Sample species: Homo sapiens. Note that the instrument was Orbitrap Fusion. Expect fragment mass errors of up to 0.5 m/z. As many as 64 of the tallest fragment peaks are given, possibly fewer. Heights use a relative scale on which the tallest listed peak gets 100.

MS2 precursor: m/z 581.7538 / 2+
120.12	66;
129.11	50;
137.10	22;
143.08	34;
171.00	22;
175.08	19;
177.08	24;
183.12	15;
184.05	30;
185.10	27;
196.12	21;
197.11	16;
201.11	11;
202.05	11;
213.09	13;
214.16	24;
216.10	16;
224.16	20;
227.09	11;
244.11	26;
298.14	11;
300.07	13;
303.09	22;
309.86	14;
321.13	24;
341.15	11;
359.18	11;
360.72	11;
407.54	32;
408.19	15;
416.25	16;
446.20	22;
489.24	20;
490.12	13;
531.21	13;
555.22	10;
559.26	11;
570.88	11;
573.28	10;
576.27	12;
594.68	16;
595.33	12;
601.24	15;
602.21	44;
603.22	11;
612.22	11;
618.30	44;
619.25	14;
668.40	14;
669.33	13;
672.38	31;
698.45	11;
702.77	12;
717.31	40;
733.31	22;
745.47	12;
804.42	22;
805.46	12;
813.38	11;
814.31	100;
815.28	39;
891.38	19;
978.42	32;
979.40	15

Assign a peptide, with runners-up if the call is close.
GSGFPDGEGSSR[+10.0083] 99%

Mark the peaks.
814.31 (y8), 120.12 (imm. F), 602.21 (y6), 618.30 (b7), 717.31 (y7), 815.28 (y8 isotope), 978.42 (b11), 407.54 (y8++), 184.05 (b3-H2O), 185.10 (y1), 321.13 (a4), 804.42 (b9), 446.20 (b5), 891.38 (b10), 416.25 (y4), 979.40 (b11 isotope), 619.25 (b7 isotope), 805.46 (b9 isotope), 341.15 (y3-H2O), 359.18 (y3), 603.22 (y6 isotope), 202.05 (b3)

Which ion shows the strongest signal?
m/z 814.31 is assigned as y8, that is, the last 8 residues (PDGEGSSR), charge 1+.

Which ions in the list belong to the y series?
y1, y3, y4, y6, y7 and y8.